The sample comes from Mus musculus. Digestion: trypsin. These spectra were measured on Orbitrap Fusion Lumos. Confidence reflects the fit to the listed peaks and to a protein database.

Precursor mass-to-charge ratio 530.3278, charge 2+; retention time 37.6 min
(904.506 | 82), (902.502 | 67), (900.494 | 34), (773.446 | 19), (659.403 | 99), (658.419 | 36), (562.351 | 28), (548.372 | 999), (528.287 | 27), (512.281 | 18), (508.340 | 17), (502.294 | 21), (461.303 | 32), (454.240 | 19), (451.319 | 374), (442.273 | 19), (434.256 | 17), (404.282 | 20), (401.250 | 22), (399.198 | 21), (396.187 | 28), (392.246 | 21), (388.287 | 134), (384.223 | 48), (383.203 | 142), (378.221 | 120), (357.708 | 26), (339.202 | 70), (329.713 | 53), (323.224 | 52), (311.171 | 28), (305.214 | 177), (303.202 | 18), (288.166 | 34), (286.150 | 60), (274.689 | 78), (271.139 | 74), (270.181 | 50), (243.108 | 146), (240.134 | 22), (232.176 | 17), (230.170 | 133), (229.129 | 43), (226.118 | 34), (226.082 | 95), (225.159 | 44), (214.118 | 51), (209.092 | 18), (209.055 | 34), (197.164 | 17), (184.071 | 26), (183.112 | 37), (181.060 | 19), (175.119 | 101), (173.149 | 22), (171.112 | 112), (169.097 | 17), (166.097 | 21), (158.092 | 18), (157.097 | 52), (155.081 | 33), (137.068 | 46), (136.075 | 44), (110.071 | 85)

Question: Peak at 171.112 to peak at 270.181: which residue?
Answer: A gap of 99.069 fits valine (V), residue mass 99.068.

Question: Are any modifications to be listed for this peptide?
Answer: Yes, report a TMTpro tag on K7.

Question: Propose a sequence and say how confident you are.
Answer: IGVNQPK(+304.21)
Estimated confidence: high, 95%

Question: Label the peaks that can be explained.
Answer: 171.112 -> b2 | 270.181 -> b3 | 271.139 -> internal GVN | 305.214 -> intact tag | 384.223 -> b4 | 399.198 -> internal GVNQ | 451.319 -> y1 | 512.281 -> b5 | 548.372 -> y2 | 658.419 -> y3-H2O | 659.403 -> y3-NH3 | 773.446 -> y4-NH3

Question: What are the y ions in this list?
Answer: y1 and y2.

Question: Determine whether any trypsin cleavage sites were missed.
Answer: The peptide contains none.

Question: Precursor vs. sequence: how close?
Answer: Expected m/z 530.3277; deviation +0.2 ppm.